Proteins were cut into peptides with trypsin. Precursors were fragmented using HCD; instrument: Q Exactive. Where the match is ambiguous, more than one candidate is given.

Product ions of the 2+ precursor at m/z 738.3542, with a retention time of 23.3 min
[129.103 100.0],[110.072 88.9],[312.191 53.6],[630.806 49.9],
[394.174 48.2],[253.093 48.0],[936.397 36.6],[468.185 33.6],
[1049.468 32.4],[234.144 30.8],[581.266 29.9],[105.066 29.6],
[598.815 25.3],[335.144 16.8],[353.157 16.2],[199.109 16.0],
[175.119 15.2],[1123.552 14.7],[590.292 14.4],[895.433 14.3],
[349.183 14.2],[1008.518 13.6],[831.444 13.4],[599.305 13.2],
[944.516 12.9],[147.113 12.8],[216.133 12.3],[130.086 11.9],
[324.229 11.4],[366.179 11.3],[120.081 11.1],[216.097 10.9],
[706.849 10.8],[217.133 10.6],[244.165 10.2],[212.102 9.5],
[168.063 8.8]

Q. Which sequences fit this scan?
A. SQHDILQM(+15.99)IC(+57.02)SK
Match confidence: 0.99
Competing matches: none found

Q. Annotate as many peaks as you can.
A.
110.072 → immonium H
129.103 → y(1)-H2O
130.086 → y(1)-NH3
147.113 → y(1)
216.097 → b(2)
216.133 → y(2)-H2O
234.144 → y(2)
253.093 → int(HD)
335.144 → b(3)-H2O
353.157 → b(3)
366.179 → int(HDI)
394.174 → y(3)
468.185 → b(4)
581.266 → b(5)
590.292 → y(5)-CH4SO
630.806 → y(10)++
895.433 → y(7)
944.516 → y(8)-CH4SO
1008.518 → y(8)
1123.552 → y(9)

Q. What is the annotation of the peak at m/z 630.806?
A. The ion y(10)++ accounts for m/z 630.806: the last 10 residues (HDILQMICSK), charge 2+.

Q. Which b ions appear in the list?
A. b2, b3, b4 and b5.